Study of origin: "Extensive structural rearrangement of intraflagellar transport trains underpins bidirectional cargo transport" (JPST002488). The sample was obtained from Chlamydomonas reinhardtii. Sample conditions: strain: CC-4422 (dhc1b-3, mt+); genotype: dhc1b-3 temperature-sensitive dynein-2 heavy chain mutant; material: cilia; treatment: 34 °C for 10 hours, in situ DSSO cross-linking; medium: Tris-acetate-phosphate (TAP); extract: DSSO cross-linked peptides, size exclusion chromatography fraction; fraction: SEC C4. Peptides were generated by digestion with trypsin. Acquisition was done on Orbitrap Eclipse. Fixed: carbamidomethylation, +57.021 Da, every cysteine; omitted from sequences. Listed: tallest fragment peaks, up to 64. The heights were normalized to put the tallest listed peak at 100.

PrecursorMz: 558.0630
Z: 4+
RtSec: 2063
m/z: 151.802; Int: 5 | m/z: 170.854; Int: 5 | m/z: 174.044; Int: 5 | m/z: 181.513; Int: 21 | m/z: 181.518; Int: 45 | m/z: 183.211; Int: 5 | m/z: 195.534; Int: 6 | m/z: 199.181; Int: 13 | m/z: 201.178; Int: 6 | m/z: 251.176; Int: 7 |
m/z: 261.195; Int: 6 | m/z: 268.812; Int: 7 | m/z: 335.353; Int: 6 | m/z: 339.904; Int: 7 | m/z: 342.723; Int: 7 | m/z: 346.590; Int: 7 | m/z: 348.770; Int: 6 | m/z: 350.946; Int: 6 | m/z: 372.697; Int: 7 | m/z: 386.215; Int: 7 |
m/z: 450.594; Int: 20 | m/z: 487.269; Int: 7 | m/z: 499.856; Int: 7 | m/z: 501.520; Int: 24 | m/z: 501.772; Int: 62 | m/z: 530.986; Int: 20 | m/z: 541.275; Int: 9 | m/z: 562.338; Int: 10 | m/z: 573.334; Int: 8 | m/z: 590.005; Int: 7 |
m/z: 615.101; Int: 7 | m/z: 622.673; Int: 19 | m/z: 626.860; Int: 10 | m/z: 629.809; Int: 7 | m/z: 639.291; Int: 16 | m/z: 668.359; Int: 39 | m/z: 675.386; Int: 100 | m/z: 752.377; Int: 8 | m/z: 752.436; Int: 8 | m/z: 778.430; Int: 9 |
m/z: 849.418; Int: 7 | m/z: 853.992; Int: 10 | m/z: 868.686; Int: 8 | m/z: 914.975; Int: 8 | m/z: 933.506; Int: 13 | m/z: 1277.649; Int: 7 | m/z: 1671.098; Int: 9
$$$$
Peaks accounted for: 199.181 a2 | 386.215 y3 | 450.594 y11(3+) | 501.520 y16(4+) | 530.986 y13(3+) | 562.338 y9(2+) | 622.673 y15(3+) | 626.860 y10(2+) | 639.291 b5 | 668.359 y16(3+) | 675.386 y11(2+) | 752.377 b6 | 933.506 y15(2+)
Rank 1: LIHCDLKPENILLRQPNR [strong, 90%]
Formula: C97H165N31O27S | Calculated monoisotopic mass: 2228.2212 Da | Precursor error: +0.8 ppm | Explained intensity: 47% | Backbone bonds with an ion: 8 of 17 | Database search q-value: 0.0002 | Protein: dual-specificity kinase (CHLRE_02g146500v5, A0A2K3E3Q1) | Species: Chlamydomonas reinhardtii | Stretches of unproven order: C4-D5, N10-Q15, P16-R18